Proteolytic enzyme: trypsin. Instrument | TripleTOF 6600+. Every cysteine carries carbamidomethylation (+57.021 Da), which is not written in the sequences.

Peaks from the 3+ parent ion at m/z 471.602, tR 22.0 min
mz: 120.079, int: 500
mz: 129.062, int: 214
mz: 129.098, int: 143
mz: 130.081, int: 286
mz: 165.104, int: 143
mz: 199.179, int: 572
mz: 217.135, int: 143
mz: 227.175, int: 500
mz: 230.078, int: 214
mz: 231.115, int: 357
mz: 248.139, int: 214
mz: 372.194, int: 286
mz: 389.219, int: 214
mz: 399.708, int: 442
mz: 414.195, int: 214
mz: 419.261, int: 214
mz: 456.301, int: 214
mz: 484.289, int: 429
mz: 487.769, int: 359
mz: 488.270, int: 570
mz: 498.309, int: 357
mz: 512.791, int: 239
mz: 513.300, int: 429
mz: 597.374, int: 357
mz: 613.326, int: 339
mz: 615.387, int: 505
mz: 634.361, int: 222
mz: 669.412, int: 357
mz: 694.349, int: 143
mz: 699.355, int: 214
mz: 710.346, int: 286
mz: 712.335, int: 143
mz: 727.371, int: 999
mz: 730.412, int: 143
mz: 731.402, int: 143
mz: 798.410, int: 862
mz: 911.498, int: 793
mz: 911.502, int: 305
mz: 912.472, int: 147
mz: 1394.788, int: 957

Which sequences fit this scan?
QFIIIANDITHK, probability 99%

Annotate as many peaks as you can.
120.08 immonium F
199.18 internal II-CO
227.18 internal II
230.08 internal ND
248.14 a_2
372.19 b_3-NH3
389.22 b_3
399.71 y_7++
414.20 internal IAND
484.29 b_4-H2O
498.31 y_4
512.79 y_9++
597.37 b_5-H2O
613.33 y_5
615.39 b_5
634.36 y_11-NH3++
710.35 y_6-NH3
727.37 y_6
798.41 y_7
911.50 y_8

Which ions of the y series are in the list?
y4, y5, y6, y7, y8 and y9.

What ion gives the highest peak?
m/z 727.371 is identified as y_6, representing the last 6 residues (NDITHK), charge 1+.